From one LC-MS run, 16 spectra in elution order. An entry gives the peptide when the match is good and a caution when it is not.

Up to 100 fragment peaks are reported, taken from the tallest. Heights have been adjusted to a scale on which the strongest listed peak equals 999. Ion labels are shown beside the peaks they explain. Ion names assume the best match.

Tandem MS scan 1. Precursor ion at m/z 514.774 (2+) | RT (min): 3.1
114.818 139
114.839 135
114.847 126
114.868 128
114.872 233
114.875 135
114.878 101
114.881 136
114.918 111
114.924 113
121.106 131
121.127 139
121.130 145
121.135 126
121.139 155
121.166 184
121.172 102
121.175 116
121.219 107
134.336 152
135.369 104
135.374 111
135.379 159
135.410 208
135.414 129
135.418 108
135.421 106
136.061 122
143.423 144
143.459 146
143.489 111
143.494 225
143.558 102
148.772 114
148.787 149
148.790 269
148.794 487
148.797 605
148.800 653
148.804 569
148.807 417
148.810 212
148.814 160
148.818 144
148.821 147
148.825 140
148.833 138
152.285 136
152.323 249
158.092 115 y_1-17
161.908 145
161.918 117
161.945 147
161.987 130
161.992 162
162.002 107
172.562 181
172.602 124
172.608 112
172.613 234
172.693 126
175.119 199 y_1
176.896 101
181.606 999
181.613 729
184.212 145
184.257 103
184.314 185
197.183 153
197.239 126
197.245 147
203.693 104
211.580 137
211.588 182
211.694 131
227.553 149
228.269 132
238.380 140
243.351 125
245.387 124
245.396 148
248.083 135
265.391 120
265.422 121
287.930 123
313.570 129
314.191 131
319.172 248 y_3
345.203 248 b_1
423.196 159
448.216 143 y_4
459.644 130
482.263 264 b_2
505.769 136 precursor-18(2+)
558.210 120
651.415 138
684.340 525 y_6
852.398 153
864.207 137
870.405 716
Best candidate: [+229.1629]-DHVEGSR
Match confidence: possible

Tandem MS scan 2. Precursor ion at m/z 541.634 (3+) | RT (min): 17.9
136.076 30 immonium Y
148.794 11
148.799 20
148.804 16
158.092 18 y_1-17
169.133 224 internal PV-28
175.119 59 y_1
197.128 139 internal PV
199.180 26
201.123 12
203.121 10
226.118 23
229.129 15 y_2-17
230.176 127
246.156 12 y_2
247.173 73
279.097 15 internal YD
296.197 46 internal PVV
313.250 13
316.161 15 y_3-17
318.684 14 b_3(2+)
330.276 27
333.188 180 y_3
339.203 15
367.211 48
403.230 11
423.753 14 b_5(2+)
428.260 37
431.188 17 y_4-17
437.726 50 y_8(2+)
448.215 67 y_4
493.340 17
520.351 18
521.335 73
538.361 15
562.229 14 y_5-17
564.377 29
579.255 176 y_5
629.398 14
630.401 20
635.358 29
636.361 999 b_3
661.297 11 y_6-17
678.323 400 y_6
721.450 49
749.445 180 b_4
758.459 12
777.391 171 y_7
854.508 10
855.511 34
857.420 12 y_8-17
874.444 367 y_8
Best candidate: [+229.1629]-KYDIPVVMDSAR
Match confidence: likely
Other contenders: K[+229.1629]YDIPVVMDSAR (unlikely)
The peaks do not settle the modification site.
Protein match: Tryptophanase (tnaA, Q8XB34)
Position in protein: 219-230

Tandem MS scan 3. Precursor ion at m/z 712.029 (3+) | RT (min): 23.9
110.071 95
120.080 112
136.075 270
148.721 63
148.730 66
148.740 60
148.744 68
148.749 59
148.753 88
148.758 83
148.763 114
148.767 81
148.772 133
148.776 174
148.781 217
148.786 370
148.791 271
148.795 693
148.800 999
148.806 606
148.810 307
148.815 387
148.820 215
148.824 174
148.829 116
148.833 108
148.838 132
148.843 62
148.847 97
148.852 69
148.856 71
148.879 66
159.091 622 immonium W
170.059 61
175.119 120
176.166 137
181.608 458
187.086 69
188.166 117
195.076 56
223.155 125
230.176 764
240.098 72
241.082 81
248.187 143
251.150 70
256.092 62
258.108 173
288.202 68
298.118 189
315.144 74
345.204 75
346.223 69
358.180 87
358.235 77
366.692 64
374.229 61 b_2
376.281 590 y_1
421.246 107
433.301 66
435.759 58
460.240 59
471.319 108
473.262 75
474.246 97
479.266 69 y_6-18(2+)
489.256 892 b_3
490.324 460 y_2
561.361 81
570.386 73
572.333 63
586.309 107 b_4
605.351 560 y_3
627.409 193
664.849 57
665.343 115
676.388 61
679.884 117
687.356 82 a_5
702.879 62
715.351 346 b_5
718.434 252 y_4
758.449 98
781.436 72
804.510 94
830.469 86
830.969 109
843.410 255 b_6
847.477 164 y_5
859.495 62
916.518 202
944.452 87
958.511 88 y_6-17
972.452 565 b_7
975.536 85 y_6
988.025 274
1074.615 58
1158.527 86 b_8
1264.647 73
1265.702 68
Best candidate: [+229.1629]-GSDPEQEWQEIDNK[+229.1629] via the M+1 peak
Match confidence: confident
Molecular formula: C86[13C]8H143N21[15N]2O33
Calculated mass: 2132.0428 Da
Backbone bonds with an ion: 12 of 13
Protein match: Isochorismate synthase MenF (menF, P38051)
Position in protein: 407-420
Residues whose order the peaks leave open: G1-S2

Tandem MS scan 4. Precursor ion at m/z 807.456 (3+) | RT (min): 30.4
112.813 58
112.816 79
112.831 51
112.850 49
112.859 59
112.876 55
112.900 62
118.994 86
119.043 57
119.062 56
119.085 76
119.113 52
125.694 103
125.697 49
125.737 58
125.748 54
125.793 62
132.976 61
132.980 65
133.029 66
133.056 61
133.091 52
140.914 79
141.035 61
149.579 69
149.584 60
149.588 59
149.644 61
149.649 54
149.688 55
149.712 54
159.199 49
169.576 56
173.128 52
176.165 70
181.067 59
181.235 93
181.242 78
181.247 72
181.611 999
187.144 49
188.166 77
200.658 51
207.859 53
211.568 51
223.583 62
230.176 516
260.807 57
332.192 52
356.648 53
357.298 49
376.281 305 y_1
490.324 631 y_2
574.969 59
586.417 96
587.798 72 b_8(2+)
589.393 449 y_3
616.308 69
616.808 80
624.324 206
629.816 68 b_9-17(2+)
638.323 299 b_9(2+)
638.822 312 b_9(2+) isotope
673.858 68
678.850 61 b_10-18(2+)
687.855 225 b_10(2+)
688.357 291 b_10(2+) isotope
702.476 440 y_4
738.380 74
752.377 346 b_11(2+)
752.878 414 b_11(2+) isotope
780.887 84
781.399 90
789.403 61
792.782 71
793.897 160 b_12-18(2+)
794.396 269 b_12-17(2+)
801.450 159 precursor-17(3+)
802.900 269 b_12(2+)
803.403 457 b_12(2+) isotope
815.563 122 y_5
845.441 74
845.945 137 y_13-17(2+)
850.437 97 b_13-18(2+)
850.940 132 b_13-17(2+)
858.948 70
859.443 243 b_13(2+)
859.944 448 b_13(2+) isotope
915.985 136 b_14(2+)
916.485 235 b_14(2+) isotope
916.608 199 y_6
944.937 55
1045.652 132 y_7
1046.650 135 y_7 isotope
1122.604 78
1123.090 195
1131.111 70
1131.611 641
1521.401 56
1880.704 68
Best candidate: [+229.1629]-TQRPSTC[+57.0215]NTVETLLVNK[+229.1629] via the M+1 peak
Match confidence: confident
Molecular formula: C97[13C]8H181N27[15N]2O33S
Calculated mass: 2418.3306 Da
Backbone bonds with an ion: 9 of 16
Protein match: Gamma-glutamyl phosphate reductase (proA, Q8X7N4)
Position in protein: 247-263
Residues whose order the peaks leave open: T1-N8

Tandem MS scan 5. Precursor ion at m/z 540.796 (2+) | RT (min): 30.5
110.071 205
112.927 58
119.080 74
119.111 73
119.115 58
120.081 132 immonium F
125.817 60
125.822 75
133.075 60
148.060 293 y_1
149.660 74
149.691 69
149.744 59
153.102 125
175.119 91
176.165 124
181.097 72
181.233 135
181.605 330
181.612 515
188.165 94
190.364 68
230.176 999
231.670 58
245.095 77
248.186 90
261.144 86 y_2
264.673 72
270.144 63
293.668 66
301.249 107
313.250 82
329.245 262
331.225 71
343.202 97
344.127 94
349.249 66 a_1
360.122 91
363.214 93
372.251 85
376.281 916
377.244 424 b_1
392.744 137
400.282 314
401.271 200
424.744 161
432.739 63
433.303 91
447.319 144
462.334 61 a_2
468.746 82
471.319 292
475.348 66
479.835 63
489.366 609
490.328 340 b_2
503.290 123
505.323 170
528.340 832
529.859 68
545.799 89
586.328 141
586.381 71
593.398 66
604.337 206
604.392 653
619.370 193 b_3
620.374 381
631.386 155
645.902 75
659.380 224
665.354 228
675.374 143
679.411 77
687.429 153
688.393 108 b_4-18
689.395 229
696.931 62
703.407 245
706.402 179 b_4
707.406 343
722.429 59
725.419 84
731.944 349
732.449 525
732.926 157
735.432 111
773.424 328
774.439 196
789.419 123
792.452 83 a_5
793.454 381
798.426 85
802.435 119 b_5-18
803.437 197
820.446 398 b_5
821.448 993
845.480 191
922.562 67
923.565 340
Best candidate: [+229.1629]-FIESNIE
Match confidence: likely

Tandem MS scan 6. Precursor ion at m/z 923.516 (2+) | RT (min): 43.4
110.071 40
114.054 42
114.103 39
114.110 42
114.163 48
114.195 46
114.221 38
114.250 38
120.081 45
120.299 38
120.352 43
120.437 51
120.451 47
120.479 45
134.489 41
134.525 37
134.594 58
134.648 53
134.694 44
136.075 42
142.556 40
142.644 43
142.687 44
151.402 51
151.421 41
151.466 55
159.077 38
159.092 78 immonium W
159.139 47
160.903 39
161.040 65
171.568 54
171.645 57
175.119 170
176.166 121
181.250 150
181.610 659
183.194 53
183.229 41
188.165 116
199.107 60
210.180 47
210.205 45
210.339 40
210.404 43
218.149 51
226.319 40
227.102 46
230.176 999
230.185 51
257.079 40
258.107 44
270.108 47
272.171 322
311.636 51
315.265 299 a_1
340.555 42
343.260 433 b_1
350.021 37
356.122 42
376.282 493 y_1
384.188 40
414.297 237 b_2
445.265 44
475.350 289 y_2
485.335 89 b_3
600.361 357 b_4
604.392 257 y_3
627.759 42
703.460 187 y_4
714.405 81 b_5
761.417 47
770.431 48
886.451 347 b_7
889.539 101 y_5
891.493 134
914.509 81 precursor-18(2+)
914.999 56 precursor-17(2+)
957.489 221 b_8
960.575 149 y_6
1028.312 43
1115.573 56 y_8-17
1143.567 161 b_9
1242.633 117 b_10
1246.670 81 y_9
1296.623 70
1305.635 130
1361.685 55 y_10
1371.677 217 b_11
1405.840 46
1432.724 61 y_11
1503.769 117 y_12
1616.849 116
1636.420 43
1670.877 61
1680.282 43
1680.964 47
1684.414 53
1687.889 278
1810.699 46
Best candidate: [+229.1629]-IAADNGDAWVEVK[+229.1629]
Match confidence: confident
Molecular formula: C77[13C]8H134N18[15N]2O25
Calculated mass: 1845.0038 Da
Backbone bonds with an ion: 11 of 12
Protein match: Chaperone protein DnaK (dnaK, P0A6Z0)
Position in protein: 94-106
Residues whose order the peaks leave open: G6-D7

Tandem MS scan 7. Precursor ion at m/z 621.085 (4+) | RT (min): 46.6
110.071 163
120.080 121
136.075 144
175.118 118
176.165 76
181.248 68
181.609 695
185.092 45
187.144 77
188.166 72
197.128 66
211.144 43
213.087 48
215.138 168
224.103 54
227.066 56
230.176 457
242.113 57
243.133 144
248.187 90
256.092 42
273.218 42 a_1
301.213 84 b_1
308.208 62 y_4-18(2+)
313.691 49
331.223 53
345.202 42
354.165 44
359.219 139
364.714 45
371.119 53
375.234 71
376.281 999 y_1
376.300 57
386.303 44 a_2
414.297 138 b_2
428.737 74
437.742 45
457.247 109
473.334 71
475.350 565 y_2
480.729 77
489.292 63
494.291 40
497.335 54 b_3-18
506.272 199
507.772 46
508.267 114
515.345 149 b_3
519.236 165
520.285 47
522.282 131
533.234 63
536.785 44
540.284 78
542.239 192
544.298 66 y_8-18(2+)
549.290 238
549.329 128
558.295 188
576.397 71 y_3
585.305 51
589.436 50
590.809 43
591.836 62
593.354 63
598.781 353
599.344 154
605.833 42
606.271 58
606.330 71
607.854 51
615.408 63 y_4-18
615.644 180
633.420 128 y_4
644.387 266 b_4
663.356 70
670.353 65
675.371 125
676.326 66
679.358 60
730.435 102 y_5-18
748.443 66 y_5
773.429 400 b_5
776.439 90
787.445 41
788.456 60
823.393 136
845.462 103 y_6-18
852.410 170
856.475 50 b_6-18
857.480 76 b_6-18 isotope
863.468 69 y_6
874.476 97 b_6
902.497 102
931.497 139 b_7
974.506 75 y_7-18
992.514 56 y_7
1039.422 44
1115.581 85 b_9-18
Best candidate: [+229.1629]-ALTEETGTTIEIEDDGTVK[+229.1629] via the M+1 peak
Match confidence: confident
Molecular formula: C100[13C]8H180N22[15N]2O41
Calculated mass: 2479.2947 Da
Backbone bonds with an ion: 14 of 18
Protein match: Polyribonucleotide nucleotidyltransferase (pnp, Q8X9M3)
Position in protein: 578-596
Residues whose order the peaks leave open: T8-I12

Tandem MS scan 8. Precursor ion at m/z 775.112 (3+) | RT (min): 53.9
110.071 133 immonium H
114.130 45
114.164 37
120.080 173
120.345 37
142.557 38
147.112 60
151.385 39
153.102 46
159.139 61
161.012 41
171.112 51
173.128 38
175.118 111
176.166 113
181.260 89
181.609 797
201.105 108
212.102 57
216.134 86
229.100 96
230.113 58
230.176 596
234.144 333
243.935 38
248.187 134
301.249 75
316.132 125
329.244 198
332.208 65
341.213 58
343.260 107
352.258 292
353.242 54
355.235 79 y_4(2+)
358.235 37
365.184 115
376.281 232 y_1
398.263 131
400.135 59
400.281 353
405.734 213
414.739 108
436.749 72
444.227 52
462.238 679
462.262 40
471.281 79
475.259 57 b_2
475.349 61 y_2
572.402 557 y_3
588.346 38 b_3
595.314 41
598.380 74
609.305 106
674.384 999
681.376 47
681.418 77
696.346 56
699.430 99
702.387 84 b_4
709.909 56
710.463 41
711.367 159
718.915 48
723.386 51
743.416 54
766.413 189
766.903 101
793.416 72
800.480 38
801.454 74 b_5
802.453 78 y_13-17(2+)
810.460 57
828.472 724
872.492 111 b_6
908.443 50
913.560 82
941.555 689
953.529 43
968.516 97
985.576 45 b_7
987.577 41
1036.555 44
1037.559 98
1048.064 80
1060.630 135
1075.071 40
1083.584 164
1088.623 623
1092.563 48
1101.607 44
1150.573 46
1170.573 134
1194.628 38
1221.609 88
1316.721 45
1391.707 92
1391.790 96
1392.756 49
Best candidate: [+229.1629]-NMINVALNN[+0.9840]GTLQHPVK[+229.1629] via the M+1 peak
Match confidence: possible
Other contenders: [+229.1629]-NMINVALN[+0.9840]NGTLQHPVK[+229.1629] via the M+1 peak (unlikely)

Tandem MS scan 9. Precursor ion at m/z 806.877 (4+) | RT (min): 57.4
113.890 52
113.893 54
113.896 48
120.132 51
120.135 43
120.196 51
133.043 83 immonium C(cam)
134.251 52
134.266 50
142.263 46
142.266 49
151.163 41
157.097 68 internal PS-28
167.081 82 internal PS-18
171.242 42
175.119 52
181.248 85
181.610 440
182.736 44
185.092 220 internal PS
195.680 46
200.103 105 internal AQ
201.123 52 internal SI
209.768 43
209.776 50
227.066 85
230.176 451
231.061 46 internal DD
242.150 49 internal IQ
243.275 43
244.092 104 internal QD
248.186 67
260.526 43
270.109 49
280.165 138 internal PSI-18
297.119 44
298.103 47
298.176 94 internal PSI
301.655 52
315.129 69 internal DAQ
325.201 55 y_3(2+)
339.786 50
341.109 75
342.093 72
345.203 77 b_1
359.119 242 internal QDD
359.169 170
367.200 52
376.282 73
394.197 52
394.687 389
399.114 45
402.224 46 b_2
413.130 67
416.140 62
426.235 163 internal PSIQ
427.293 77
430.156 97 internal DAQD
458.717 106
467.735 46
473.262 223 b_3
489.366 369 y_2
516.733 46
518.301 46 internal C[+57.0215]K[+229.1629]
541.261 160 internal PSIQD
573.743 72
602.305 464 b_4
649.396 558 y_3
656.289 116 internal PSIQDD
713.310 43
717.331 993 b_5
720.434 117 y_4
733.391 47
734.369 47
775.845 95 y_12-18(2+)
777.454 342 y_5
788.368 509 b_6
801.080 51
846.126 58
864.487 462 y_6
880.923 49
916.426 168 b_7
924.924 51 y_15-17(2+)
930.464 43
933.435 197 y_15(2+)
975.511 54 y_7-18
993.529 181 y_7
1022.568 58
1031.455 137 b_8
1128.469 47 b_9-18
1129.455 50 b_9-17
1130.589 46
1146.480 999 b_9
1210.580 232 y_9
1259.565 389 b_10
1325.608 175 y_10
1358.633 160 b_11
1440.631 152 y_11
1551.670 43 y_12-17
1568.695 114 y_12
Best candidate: [+229.1629]-DGAEDAQDDLVPSIQDDGC[+57.0215]ESGAC[+57.0215]K[+229.1629]I via the M+1 peak
Match confidence: confident
Molecular formula: C125[13C]8H213N33[15N]2O53S2
Calculated mass: 3222.4698 Da
Backbone bonds with an ion: 21 of 25
Protein match: Ribonucleoside-diphosphate reductase 1 subunit alpha (nrdA, P00452)
Position in protein: 736-761
Residues whose order the peaks leave open: P12-I14, G18-C19, K25-I26

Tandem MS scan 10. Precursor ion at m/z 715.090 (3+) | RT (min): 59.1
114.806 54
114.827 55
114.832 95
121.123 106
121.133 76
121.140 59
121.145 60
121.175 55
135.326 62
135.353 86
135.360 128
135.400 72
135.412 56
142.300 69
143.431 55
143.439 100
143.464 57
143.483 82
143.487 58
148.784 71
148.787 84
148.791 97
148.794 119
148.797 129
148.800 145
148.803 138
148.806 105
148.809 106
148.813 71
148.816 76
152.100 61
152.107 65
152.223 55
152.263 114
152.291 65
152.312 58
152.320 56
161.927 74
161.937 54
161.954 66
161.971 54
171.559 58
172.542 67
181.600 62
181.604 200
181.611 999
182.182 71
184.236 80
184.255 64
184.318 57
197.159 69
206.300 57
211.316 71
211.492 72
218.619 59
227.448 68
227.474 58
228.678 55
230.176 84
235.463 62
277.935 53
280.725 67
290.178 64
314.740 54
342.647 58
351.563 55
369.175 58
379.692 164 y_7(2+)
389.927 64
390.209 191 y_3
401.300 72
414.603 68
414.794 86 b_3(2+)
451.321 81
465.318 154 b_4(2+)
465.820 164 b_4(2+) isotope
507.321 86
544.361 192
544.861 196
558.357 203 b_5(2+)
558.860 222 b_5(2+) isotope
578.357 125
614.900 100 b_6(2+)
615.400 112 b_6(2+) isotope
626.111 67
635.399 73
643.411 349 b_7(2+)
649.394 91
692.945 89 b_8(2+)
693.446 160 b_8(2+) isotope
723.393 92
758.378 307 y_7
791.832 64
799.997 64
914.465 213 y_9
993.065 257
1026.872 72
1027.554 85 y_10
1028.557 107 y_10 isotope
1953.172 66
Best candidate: [+229.1629]-K[+229.1629]LQTWIGVPGVDQSR via the M+1 peak
Match confidence: confident
Molecular formula: C91[13C]8H162N24[15N]2O26
Calculated mass: 2141.2363 Da
Backbone bonds with an ion: 7 of 14
Protein match: Cell division protein ZapD (zapD, Q8X988)
Position in protein: 73-87
Residues whose order the peaks leave open: K1-Q3, P9-D12, Q13-R15

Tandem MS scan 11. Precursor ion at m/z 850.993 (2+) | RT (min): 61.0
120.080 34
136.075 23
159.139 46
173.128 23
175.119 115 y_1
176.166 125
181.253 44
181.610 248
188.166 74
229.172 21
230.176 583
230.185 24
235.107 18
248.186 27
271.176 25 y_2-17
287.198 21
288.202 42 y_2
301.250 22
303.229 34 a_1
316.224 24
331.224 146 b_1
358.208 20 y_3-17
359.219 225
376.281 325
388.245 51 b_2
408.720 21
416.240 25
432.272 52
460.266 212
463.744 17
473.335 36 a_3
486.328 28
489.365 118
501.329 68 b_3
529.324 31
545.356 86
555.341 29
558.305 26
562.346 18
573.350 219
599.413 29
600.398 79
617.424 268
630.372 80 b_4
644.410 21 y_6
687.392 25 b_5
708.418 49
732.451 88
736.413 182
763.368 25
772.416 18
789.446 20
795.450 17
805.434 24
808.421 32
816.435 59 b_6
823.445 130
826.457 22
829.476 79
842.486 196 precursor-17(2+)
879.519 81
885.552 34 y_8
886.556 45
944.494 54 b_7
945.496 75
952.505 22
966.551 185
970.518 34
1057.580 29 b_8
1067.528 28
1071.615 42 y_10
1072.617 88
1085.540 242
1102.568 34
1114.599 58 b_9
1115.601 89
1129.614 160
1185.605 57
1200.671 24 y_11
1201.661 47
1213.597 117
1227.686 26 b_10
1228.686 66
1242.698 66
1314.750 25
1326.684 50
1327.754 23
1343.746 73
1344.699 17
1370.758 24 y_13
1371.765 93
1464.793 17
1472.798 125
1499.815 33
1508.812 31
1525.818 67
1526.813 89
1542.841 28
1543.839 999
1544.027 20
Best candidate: [+229.1629]-TGLEGEQLGIVSLR
Match confidence: probable
Molecular formula: C71[13C]4H130N19[15N]O24
Calculated mass: 1699.9671 Da
Backbone bonds with an ion: 12 of 13
Protein match: Translation initiation factor IF-3 (infC, P0A709)
Position in protein: 27-40
Residues whose order the peaks leave open: V11-S12

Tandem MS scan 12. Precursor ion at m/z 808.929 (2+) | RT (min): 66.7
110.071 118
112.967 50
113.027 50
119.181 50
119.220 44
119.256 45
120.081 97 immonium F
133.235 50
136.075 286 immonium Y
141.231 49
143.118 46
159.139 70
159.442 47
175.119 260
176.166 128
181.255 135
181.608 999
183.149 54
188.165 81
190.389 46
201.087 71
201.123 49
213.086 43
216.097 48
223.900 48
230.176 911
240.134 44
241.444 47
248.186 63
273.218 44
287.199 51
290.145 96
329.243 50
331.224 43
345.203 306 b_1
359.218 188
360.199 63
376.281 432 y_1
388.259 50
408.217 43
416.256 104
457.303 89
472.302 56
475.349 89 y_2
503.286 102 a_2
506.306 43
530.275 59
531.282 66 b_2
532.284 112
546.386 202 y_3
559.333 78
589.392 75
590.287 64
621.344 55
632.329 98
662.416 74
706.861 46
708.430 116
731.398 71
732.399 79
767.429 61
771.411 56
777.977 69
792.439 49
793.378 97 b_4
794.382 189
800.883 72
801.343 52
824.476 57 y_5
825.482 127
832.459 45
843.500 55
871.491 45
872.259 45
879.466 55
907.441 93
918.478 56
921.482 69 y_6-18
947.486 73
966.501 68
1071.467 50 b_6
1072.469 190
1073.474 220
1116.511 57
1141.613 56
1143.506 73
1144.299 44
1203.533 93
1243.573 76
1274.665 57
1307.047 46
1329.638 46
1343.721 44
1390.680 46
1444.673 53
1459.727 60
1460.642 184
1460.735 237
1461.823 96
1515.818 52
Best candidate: [+229.1629]-DWFDYDAVK[+229.1629]
Match confidence: confident
Molecular formula: C71[13C]8H111N13[15N]2O21
Calculated mass: 1615.8288 Da
Backbone bonds with an ion: 6 of 8
Protein match: Asparagine synthetase B [glutamine-hydrolyzing] (asnB, P22106)
Position in protein: 195-203
Residues whose order the peaks leave open: F3-D4, Y5-D6

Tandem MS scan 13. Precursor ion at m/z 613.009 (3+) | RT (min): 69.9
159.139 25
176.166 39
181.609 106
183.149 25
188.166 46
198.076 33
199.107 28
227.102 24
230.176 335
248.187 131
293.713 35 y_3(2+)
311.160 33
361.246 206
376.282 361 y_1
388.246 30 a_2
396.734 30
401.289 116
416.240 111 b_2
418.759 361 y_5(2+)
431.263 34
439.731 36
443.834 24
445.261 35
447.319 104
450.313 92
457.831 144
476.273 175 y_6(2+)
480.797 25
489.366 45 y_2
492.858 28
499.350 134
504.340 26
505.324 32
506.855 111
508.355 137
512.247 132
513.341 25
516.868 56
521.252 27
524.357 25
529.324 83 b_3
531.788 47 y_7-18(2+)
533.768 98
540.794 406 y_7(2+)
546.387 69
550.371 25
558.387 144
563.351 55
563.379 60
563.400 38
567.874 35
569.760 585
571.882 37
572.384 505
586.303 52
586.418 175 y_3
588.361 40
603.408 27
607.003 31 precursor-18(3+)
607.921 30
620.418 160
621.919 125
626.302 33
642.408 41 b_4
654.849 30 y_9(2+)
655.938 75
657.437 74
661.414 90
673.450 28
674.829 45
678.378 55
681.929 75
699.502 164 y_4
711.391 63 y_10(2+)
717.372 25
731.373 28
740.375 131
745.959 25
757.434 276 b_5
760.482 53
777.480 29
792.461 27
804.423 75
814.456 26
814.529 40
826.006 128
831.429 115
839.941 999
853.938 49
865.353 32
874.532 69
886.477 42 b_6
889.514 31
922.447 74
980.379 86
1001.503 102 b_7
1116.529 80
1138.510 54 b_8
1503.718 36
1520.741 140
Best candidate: [+229.1629]-GEIIDEDDLPIK[+229.1629] + a sodium ion in place of a proton (+21.982 Da) (site open)
Match confidence: probable
Protein match: Serine--tRNA ligase (serS, P0A8L3)
Position in protein: 248-259

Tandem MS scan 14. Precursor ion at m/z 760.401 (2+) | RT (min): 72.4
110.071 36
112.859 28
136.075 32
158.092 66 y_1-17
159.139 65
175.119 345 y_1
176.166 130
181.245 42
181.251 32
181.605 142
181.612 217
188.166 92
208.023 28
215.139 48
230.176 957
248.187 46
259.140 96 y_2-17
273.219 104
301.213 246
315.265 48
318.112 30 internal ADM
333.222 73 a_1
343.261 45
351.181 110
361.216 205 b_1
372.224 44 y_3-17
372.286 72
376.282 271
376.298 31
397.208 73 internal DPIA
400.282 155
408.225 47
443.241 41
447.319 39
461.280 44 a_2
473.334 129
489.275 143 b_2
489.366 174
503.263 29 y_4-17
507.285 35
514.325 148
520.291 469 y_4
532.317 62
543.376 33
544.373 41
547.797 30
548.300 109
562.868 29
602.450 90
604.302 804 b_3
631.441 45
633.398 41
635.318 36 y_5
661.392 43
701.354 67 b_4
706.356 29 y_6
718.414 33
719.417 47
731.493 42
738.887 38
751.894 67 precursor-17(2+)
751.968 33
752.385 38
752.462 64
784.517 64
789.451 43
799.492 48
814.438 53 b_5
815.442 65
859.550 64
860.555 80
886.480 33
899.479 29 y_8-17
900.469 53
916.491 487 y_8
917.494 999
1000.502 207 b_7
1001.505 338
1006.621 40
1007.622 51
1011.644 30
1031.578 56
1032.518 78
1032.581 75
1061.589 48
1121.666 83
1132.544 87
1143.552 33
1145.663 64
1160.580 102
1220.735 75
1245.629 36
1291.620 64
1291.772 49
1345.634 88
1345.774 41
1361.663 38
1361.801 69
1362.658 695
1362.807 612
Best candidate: [+229.1629]-MQDPIADMLTR
Match confidence: confident
Molecular formula: C61[13C]4H111N16[15N]O20S2
Calculated mass: 1518.7737 Da
Backbone bonds with an ion: 8 of 10
Protein match: Small ribosomal subunit protein uS8 (rpsH, P0A7W9)
Position in protein: 3-13
Residues whose order the peaks leave open: M8-T10

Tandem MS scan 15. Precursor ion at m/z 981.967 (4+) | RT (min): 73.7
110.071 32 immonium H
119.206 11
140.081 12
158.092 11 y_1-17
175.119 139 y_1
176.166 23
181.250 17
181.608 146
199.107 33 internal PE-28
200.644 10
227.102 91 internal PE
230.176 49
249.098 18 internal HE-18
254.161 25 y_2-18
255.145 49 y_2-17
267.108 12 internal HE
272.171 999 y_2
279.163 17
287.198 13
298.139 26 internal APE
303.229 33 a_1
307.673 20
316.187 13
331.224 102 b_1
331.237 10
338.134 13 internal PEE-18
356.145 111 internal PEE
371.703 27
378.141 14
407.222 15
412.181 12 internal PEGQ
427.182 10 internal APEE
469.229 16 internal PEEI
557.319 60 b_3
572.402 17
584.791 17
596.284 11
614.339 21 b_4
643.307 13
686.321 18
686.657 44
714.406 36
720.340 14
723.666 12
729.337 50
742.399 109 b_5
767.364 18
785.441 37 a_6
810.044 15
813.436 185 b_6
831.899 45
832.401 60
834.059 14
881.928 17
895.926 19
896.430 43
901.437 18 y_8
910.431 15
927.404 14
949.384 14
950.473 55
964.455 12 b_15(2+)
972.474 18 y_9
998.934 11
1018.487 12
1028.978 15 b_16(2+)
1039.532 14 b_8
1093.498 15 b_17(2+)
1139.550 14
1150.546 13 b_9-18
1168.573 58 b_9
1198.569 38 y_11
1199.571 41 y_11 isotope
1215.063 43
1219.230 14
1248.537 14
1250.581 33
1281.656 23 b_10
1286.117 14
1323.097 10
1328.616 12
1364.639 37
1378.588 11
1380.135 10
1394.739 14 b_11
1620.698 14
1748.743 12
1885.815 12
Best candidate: [+229.1629]-TPEGQAPEEIIMDQHEEIEAVEPEASAEQVDPR, carrying a sodium ion in place of a proton (+21.982 Da) at an undetermined site
Match confidence: probable
Protein match: Protein GrpE (grpE, Q7ABI1)
Position in protein: 8-40

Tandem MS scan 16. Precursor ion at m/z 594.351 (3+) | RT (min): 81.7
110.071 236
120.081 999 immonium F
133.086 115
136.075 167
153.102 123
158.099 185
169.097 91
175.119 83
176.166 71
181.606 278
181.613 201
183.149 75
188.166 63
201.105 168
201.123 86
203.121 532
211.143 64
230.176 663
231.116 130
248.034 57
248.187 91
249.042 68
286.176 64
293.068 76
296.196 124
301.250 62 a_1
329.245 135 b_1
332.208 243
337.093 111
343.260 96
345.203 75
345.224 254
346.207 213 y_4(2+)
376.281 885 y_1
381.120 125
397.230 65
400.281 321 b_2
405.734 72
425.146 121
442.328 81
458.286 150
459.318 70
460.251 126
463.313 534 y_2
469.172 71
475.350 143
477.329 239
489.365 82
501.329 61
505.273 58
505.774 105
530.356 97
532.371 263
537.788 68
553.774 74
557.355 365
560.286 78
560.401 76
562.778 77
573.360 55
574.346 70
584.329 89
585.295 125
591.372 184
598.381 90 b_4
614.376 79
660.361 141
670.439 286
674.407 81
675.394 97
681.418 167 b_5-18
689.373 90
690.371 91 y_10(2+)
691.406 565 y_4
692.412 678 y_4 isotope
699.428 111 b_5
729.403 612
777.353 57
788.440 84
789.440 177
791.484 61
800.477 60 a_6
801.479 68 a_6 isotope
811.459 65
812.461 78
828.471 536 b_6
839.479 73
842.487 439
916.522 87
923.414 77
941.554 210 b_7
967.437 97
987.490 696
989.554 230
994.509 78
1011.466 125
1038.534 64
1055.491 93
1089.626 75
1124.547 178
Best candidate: [+229.1629]-VAPTTELFPMSK[+229.1629] via the M+2 peak
Match confidence: confident
Molecular formula: C76[13C]8H137N15[15N]2O22S
Calculated mass: 1778.0054 Da
Backbone bonds with an ion: 9 of 11
Protein match: Aldehyde reductase Ahr (ahr, P27250)
Position in protein: 305-316
Residues whose order the peaks leave open: P3-T4, P9-M10

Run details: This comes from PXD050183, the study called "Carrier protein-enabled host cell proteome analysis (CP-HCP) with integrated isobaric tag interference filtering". Organism(s): Escherichia coli. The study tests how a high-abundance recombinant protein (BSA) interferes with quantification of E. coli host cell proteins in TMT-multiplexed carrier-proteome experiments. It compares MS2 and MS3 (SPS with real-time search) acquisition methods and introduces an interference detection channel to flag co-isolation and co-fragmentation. Proteins were cut into peptides with trypsin. Fragmentation was carried out by HCD, with Orbitrap Fusion as the instrument.